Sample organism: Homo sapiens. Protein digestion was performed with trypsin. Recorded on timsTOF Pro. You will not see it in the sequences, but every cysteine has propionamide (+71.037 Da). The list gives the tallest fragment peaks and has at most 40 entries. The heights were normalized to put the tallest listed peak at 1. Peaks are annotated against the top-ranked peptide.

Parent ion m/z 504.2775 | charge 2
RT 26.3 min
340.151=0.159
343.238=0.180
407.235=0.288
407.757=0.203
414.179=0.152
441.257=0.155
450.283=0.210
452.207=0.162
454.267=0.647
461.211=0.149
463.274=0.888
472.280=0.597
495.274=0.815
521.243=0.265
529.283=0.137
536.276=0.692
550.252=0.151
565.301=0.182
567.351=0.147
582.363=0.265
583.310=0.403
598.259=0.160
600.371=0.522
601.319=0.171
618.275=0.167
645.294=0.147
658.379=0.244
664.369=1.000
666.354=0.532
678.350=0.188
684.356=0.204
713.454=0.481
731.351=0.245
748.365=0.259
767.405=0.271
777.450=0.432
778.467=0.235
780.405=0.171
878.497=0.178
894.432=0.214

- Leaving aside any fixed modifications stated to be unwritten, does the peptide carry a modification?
  Yes, the peptide carries oxidation on M6.

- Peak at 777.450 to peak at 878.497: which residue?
  Here the gap is 101.047, a match for threonine (T) with its residue mass of 101.048.

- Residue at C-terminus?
  That is lysine (K).

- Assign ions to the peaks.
  y3 = 407.235; b4-H2O = 454.267; b4 = 472.280; prec-H2O++ = 495.274; y4 = 536.276; b5-H2O = 583.310; y5-CH4SO = 600.371; b5 = 601.319; y5 = 664.369; b6-CH4SO = 684.356; y6-CH4SO = 713.454; b6 = 748.365; y6 = 777.450; y7 = 878.497

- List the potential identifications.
  ETLKEM(+15.99)IK (99%)

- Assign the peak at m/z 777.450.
  Assignment for m/z 777.450: y6, i.e. the last 6 residues (LKEMIK), charge 1+.

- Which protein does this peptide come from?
  Pyruvate kinase PKM (PKM, P14618), residues 59 to 66.

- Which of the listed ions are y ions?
  y3, y4, y5, y6 and y7.

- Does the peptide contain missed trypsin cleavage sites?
  Missed cleavages: 1; C-terminal to K4.